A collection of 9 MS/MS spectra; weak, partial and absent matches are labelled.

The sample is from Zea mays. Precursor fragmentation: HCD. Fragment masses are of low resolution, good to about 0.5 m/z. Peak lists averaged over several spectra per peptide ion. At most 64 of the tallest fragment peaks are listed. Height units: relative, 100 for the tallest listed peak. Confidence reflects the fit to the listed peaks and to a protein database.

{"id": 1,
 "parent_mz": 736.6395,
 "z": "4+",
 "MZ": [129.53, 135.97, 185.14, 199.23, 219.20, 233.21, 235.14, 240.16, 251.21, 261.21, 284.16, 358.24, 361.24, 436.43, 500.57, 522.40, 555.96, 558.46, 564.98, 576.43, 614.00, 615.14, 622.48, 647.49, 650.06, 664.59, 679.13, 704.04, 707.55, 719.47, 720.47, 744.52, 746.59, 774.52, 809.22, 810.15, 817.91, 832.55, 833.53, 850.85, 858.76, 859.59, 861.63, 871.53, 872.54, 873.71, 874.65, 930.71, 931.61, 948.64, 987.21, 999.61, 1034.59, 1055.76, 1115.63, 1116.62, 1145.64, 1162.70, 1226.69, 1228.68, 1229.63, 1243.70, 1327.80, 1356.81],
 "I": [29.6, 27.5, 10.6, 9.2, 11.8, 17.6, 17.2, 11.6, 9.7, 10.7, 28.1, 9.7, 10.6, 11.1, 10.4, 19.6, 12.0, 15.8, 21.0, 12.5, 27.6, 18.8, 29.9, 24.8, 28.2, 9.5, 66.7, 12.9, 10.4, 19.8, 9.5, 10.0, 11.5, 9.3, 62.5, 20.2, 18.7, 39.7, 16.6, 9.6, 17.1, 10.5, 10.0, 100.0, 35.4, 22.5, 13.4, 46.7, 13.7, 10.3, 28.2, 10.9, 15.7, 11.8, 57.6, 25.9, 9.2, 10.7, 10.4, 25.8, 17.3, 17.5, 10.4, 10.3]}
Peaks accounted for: 522.40 y4+, 774.52 y6+ +HD, 871.53 y7+ +P, 436.43 y7++, 999.61 y8+ +K, 564.98 y9++ +E, 1243.70 y10+ +D, 622.48 y10++, 1356.81 y11+ +I, 679.13 y11++, 809.22 y13++ +FI, 858.76 y14++ +V, 719.47 b7+, 832.55 b8+ +I, 1115.63 b11+ +PAD, 558.46 b11++, 1228.68 b12+ +I, 1327.80 b13+ +V, 664.59 b13++, 1226.69 y10-NH3+, 284.16 b3-NH3+, 720.47 b7+ 13C, 833.53 b8+ 13C, 872.54 y7+ 13C, 1116.62 b11+ 13C, 1229.63 b12+ 13C
What it could be:
1) GNEAPHIIPADIVFIIDEKPHDVFTR | confident
Order taken from the database: G1-I7, P9-D11, F14-I15, H21-D22, V23-R26

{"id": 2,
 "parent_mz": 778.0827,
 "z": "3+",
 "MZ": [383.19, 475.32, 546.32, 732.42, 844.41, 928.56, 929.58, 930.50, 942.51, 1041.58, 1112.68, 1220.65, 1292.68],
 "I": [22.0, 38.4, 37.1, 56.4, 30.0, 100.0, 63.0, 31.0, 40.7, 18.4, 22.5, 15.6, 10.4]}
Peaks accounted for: 475.32 y5+, 546.32 y6+ +A, 732.42 y7+ +W, 928.56 y9+ +PV, 1220.65 y11+ +YE, 942.51 b8+, 1041.58 b9+ +V, 1112.68 b10+ +A
What it could be:
1) IKDWSNVVVAYEPVWAIGTGK | fairly confident
Protein's organism: Zea mays | Order taken from the database: I1-V8, Y11-E12, P13-V14, I17-K21

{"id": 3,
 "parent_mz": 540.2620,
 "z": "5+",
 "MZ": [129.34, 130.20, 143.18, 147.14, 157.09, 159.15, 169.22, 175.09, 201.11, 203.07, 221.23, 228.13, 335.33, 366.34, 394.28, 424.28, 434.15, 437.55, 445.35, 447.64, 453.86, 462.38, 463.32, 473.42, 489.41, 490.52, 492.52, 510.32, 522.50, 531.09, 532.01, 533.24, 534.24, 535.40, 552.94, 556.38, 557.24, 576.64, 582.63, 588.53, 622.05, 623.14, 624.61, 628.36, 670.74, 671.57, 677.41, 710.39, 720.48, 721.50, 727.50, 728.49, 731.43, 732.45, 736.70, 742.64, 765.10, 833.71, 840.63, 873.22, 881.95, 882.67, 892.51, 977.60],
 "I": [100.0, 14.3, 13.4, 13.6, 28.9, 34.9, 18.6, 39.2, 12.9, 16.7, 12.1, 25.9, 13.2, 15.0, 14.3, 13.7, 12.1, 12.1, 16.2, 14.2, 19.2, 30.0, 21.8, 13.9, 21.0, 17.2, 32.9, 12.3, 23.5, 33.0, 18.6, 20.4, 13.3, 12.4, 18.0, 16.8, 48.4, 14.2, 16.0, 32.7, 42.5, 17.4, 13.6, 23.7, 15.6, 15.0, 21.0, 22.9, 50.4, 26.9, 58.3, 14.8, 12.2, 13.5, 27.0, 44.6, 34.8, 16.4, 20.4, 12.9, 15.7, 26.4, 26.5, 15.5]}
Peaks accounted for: 175.09 y1+ +R, 462.38 y4+ +STV, 533.24 y5+ +A, 727.50 y7+ +GH, 977.60 y9+ +HI, 489.41 y9++, 622.05 y11++ +HQ, 765.10 y15++, 833.71 y16++ +H, 881.95 y17++ +P, 588.53 y17+++, 742.64 y21+++, 157.09 b2+ +GV, 228.13 b3+ +A, 710.39 y7-NH3+ or y20+++
What it could be:
1) GVAMNPVEHPHGGGN(+0.98)HQHIGHASTVR | leaning
2) GVAMNPVEHPHGGGNHQ(+0.98)HIGHASTVR | doubtful

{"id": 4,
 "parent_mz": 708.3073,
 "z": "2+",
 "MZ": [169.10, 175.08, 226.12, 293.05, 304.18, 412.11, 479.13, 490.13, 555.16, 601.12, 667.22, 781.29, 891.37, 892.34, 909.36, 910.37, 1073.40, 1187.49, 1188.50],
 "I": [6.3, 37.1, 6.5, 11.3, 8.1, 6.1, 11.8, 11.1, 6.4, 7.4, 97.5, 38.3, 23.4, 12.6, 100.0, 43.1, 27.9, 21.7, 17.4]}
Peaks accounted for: 175.08 y1+ +R, 304.18 y2+ +E, 667.22 y5+ +FES, 909.36 y7+ +EI, 1187.49 y9+ +DY, 891.37 y7-H2O+, 490.13 b5-NH3+, 479.13 a5+, 910.37 y7+ 13C, 1188.50 y9+ 13C
What it could be:
1) GGNDYEIFESER | fairly confident
Order taken from the database: G1-N3, D4-Y5, E6-I7, F8-S10

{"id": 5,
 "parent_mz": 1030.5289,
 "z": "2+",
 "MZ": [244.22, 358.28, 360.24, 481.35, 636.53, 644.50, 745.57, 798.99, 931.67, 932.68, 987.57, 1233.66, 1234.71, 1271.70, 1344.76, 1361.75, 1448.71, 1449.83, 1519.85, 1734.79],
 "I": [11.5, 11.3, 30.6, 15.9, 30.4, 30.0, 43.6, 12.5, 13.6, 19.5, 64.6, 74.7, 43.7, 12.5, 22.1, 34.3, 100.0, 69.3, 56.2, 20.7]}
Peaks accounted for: 360.24 y4+, 644.50 y8+, 745.57 y9+ +T, 1233.66 y13+, 1361.75 y14+ +Q, 1448.71 y15+ +S, 1519.85 y16+ +A, 1734.79 y19+ +GSA, 1344.76 y14-NH3+, 1234.71 y13+ 13C, 1449.83 y15+ 13C
What it could be:
1) ILVGSAASQEEETTAAAAAAAK | fairly confident
Order taken from the database: I1-V3, G4-A6, E10-T13, A19-K22

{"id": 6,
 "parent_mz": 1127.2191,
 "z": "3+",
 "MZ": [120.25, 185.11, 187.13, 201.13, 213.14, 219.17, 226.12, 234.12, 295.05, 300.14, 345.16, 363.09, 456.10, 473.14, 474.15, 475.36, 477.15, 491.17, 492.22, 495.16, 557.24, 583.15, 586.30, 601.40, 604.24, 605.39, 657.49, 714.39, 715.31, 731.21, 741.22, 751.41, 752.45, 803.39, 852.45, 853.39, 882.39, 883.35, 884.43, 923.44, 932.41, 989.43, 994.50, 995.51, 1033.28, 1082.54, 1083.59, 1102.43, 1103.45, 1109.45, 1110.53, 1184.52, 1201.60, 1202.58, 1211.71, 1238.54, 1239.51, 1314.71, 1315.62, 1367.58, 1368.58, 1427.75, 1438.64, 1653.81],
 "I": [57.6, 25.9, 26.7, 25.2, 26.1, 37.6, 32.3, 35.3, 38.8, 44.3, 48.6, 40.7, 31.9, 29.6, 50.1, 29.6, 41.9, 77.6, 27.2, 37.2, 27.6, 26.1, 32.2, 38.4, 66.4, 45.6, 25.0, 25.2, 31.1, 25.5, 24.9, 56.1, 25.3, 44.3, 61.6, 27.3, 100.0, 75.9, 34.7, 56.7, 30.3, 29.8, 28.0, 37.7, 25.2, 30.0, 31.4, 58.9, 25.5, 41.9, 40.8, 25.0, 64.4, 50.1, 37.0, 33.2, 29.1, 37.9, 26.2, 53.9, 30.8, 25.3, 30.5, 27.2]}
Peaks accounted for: 234.12 y2+ +SK, 363.09 y3+ +E, 491.17 y4+ +Q, 604.24 y5+ +I, 751.41 y6+ +F, 852.45 y7+ +T, 923.44 y8+ +A, 994.50 y9+ +A, 1109.45 y10+ +D, 1238.54 y11+ +E, 1367.58 y12+ +E, 1438.64 y13+ +A, 1653.81 y16+ +GGT, 1033.28 y20++, 477.15 b4+, 803.39 b7+ +PQT, 932.41 b8+ +E, 989.43 b9+ +G, 1102.43 b10+ +I, 1201.60 b11+ +V, 1314.71 b12+ +L, 1427.75 b13+ +I, 714.39 b13++, 473.14 y4-H2O+, 219.17 a2+, 1184.52 b11-NH3+ or b23-H2O++, 492.22 y4+ 13C, 752.45 y6+ 13C, 853.39 y7+ 13C, 1103.45 b10+ 13C, 1202.58 b11+ 13C, 1239.51 y11+ 13C, 1315.62 b12+ 13C, 1368.58 y12+ 13C
What it could be:
1) FVDDPQTEGIVLIGEIGGTAEEDAATFIQESK | confident
Order taken from the database: F1-D4, P5-T7, G14-I16, G17-T19, S31-K32

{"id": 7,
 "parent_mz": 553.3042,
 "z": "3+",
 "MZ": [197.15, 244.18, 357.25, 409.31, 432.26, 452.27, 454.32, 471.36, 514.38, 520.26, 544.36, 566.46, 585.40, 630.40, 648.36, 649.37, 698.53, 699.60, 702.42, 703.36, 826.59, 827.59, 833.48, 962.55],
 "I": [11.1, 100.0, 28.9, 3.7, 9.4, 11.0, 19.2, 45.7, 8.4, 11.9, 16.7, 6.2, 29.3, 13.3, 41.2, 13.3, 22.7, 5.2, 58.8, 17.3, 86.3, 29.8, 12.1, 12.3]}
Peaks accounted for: 244.18 y2+ +PK, 357.25 y3+ +L, 471.36 y4+ +N, 826.59 y7+ +EII, 648.36 b5+, 454.32 y4-NH3+, 566.46 y5-H2O+, 630.40 b5-H2O+, 702.42 b6-NH3+, 585.40 b10-H2O++, 649.37 b5+ 13C, 703.36 b6-NH3+ 13C, 827.59 y7+ 13C
What it could be:
1) KC(+57.02)PFDAIEIINLPK | fairly confident
Order taken from the database: K1-D5, A6-I7, E8-I10, P13-K14

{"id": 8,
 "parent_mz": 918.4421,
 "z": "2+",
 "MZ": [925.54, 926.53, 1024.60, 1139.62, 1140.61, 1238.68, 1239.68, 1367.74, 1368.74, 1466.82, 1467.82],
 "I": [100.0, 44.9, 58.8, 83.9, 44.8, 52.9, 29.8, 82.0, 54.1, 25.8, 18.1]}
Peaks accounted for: 925.54 y9+, 1024.60 y10+ +V, 1139.62 y11+ +D, 1238.68 y12+ +V, 1367.74 y13+ +E, 1466.82 y14+ +V, 926.53 y9+ 13C, 1140.61 y11+ 13C, 1239.68 y12+ 13C, 1368.74 y13+ 13C, 1467.82 y14+ 13C
What it could be:
1) GNPTVEVDVGLSDGSYAR | fairly confident
Protein's organism: Zea mays | Order taken from the database: G1-T4, G10-R18

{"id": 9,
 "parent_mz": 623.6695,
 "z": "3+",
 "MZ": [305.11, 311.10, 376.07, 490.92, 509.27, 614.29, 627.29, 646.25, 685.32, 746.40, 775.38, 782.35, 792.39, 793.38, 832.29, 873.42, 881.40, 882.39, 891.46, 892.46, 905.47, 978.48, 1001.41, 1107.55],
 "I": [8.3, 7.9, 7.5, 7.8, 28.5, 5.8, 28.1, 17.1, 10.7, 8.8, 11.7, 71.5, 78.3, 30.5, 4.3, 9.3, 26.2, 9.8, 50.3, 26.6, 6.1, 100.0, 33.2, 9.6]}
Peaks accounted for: 509.27 y5+, 782.35 y7+ +LC(+57.02), 881.40 y8+ +V, 978.48 y9+ +P, 792.39 b8+, 891.46 b9+ +V, 627.29 b7-H2O+, 775.38 b8-NH3+, 873.42 b9-H2O+, 793.38 b8+ 13C, 882.39 y8+ 13C, 892.46 b9+ 13C
What it could be:
1) KGTISASFVPVLC(+57.02)GSAFK | fairly confident
Order taken from the database: K1-F8, L12-C13, G14-K18